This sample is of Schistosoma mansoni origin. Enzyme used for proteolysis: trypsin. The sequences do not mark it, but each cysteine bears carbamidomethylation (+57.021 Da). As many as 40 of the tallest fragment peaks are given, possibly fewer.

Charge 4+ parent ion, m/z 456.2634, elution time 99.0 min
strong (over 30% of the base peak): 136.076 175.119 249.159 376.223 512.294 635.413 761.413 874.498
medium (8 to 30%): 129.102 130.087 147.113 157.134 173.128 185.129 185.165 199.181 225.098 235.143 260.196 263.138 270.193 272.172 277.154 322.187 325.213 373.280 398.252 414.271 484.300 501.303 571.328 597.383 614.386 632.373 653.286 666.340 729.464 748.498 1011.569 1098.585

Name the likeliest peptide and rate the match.
- RLQNIVSHLESELKR (99%)

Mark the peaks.
175.12 is y1, 632.37 is y5, 761.41 is y6, 874.50 is y7, 1011.57 is y8, 1098.59 is y9, 270.19 is b2, 398.25 is b3, 512.29 is b4, 484.30 is a4

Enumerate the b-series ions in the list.
b2, b3 and b4.

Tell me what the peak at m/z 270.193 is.
m/z: 270.193 | Ion: b2 | Description: the first 2 residues (RL), charge 1+